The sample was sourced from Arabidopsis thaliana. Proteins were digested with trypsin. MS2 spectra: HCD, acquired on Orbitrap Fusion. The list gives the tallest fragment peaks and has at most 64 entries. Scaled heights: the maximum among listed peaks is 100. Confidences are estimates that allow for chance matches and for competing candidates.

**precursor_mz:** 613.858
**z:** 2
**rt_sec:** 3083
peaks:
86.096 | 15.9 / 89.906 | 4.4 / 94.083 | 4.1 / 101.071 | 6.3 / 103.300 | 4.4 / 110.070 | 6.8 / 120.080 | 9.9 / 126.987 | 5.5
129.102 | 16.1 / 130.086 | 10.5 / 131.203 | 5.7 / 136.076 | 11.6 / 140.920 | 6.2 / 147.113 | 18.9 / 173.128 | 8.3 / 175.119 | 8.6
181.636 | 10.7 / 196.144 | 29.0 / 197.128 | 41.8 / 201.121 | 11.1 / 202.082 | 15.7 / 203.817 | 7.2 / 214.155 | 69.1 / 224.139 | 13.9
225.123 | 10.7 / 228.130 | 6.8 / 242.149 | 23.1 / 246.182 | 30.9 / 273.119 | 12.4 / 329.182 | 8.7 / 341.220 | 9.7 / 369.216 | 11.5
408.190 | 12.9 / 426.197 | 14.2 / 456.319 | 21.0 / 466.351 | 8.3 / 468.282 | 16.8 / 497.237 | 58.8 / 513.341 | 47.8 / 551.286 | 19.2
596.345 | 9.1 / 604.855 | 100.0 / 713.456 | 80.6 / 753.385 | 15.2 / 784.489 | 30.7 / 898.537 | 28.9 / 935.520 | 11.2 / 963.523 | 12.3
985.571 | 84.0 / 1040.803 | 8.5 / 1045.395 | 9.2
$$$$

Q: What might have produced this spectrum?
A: QLSNAVTGPIVK
Conf.: 0.99
Alternative assignments: none close

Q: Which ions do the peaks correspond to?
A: 147.113 is y1, 246.182 is y2, 456.319 is y4, 513.341 is y5, 713.456 is y7, 784.489 is y8, 898.537 is y9, 985.571 is y10, 242.149 is b2, 329.182 is b3, 129.102 is y1-H2O, 130.086 is y1-NH3, 224.139 is b2-H2O, 225.123 is b2-NH3, 426.197 is b4-NH3, 497.237 is b5-NH3, 753.385 is b8-H2O, 963.523 is b10-H2O, 101.071 is a1, 214.155 is a2, 604.855 is parent-H2O^2, 173.128 is internal LS-CO, 201.121 is internal LS, 202.082 is internal SN, 273.119 is internal SNA, 369.216 is internal TGPI, 86.096 is imm(L/I)